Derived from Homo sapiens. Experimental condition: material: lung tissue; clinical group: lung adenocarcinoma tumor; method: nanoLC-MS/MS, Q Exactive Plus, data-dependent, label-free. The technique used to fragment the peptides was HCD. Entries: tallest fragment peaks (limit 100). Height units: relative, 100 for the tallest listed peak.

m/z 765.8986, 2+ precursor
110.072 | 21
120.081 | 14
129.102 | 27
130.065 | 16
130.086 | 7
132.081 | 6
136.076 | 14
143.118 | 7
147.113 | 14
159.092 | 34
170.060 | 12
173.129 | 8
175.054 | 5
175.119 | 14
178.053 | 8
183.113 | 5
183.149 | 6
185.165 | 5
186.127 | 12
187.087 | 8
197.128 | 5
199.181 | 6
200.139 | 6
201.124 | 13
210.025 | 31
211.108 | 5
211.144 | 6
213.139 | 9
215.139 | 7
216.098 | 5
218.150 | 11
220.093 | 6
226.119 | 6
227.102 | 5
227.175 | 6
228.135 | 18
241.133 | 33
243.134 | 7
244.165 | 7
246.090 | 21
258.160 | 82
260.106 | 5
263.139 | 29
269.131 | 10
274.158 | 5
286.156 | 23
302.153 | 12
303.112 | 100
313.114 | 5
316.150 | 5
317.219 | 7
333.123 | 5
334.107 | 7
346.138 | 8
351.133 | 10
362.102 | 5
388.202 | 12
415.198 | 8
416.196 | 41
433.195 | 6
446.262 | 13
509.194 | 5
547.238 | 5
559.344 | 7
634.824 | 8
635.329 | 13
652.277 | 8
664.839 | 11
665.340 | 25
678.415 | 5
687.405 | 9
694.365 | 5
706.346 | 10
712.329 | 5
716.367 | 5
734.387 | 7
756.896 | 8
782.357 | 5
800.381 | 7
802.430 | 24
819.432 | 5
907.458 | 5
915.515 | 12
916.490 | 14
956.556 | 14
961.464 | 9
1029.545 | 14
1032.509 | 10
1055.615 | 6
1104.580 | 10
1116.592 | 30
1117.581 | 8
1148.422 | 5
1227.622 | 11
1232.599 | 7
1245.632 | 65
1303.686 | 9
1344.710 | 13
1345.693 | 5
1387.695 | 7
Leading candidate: WVESNLDQIEVAK
Confidence: 0.90
Mods: none; Theoretical neutral mass: 1529.7726 Da; Mass error: +6.6 ppm; Matched intensity: 34%; Cleavages seen: 11 of 12; Protein match: Prolow-density lipoprotein receptor-related protein 1 (LRP1, Q07954); Location: 1360-1372; Organism: Homo sapiens; Precursor neutral mass: 1529.783 Da; Residues the ladder does not order: S4-N5
Interpreted peaks:
147.113 → y1
218.150 → y2
317.219 → y3
446.262 → y4
559.344 → y5
687.405 → y6
802.430 → y7
915.515 → y8
1116.592 → y10
1245.632 → y11
1344.710 → y12
286.156 → b2
415.198 → b3
129.102 → y1-H2O
130.086 → y1-NH3
200.139 → y2-H2O
201.124 → y2-NH3
1227.622 → y11-H2O
712.329 → b6-NH3
258.160 → a2
756.896 → precursor-H2O^2
316.150 → internal-VES
159.092 → imm. W